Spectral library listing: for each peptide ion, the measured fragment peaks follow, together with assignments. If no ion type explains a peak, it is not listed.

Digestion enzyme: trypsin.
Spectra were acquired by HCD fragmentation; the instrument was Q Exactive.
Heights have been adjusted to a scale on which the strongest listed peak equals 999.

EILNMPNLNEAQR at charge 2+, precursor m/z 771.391
175.119 32 y1
200.139 19 int(LN-CO)
212.102 21 int(PN)
215.139 225 a2
225.123 25 b2-H2O
228.134 190 int(LN)
243.134 181 b2
246.091 20 int(NM)
303.177 23 y2
338.207 63 b3-H2O
341.217 18 int(ILN)
356.217 43 b3
359.174 22 int(LNM)
374.214 36 y3
452.250 50 b4-H2O
453.236 32 b4-NH3
470.261 77 b4
471.244 110 y8++
503.259 25 y4
536.764 37 y9++
583.290 46 b5-H2O
601.301 55 b5
617.300 82 y5
730.383 50 y6
844.427 48 y7
924.457 42 y8-NH3
941.478 999 y8
1072.518 161 y9
1186.564 190 y10
1299.649 71 y11
Match probability: 99%

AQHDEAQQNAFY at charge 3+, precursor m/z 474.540
101.071 125 immonium Q
110.071 120 immonium H
120.081 999 immonium F
136.076 636 immonium Y
182.081 426 y1
200.103 66 b2
243.109 67 int(QN)
253.093 68 int(HD)
314.144 43 int(QNA)
329.150 48 y2
390.666 96 b7++
446.181 50 b8-NH3++
452.188 50 b4
453.171 37 int(HDEA)
454.698 67 b8++
503.206 67 b9-NH3++
511.718 72 b9++
547.237 86 b10++
581.231 130 b5
652.268 146 b6
780.328 139 b7
908.385 74 b8
Match probability: 99%